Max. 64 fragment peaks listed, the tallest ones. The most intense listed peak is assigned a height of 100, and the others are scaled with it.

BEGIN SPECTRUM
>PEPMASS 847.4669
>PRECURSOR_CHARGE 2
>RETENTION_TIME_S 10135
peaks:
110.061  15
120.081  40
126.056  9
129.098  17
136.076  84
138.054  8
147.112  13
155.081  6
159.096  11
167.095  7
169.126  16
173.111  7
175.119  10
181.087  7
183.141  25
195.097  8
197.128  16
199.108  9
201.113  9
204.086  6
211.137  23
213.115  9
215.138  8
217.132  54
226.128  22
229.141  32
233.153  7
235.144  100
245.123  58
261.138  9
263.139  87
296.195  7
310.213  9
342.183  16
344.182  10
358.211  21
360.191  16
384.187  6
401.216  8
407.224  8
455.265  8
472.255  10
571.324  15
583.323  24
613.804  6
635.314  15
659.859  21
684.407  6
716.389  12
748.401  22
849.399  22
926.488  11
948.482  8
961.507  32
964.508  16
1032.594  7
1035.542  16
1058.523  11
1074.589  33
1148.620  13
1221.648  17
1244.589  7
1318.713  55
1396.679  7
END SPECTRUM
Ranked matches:
1) YVIPFLNVLNNYPK, 99%
Formula: C83H124N18O20 | Backbone bonds with an ion: 9 of 13 | Stretches of unproven order: Y1-V2, N7-V8, Y12-P13
Assignments: 235.144 [a2], 263.139 [b2], 136.076 [imm. Y], 1318.713 [y11], 120.081 [imm. F], 1074.589 [y9], 961.507 [y8], 748.401 [y6], 659.859 [y11^2], 358.211 [b3-H2O], 1221.648 [y10], 635.314 [y5], 571.324 [internal PFLNV], 147.112 [y1], 472.255 [internal PFLN], 310.213 [internal VIP], 455.265 [b4-H2O], 407.224 [y3], 684.407 [internal PFLNVL]

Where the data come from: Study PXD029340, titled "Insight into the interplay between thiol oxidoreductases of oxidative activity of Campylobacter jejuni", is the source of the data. This one is from Campylobacter jejuni subsp. jejuni 81116. Experimental condition: strain: 81116; genome: CP000814; material: cells; extract: periplasmic proteins (osmotic shock, TCA precipitation); medium: BHI with 5% fetal bovine serum; time: 16-18 h; setting: microaerobic, 37 °C. Digestion: trypsin. For these measurements the instrument was Q Exactive.